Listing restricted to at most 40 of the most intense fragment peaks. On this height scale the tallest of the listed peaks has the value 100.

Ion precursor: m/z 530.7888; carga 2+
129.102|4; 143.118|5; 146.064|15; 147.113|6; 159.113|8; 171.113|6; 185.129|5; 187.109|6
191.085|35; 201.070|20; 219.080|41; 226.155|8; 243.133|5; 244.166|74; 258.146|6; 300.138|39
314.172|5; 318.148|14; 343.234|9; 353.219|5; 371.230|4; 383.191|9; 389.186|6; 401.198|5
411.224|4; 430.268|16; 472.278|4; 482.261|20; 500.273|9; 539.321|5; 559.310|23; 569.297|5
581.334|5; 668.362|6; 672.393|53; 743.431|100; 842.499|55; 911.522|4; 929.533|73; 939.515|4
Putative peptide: MSVALESVPK (99%)
Formula: C46H81N11O15S
Intensity explained: 87%
Bond coverage: 9 of 9
From protein: Sex-regulated protein janus-A (LOC113496671, A0A7E5VUE7)
Precursor neutral mass: 1059.563 Da
Order not shown by the fragments: none
Fragment assignments: 129.102 is y(1)-H2O+, 143.118 is internal VA-CO, 147.113 is y(1)+, 159.113 is internal SV-CO, 171.113 is internal VA, 185.129 is internal AL, 187.109 is internal SV, 191.085 is a(2)+, 201.070 is b(2)-H2O+, 219.080 is b(2)+, 226.155 is y(2)-H2O+, 243.133 is internal LE, 244.166 is y(2)+, 258.146 is internal SVA, 300.138 is b(3)-H2O+, 314.172 is internal ALE, 318.148 is b(3)+, 343.234 is y(3)+, 371.230 is internal SVAL, 389.186 is b(4)+, 430.268 is y(4)+, 559.310 is y(5)+, 672.393 is y(6)+, 743.431 is y(7)+, 842.499 is y(8)+, 911.522 is y(9)-H2O+, 929.533 is y(9)+

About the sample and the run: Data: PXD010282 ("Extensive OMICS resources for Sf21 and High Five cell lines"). Species listed for the study: Spodoptera frugiperda and Trichoplusia ni. The sample: strain: High Five; material: cells; extract: tryptic peptides, high pH reversed-phase prefractionated; method: MaxQuant Andromeda peak list, HCD FTMS. Protein cleavage by trypsin. These are deconvoluted peaks, so an ion of higher charge, the precursor included, can appear at its 1+ m/z.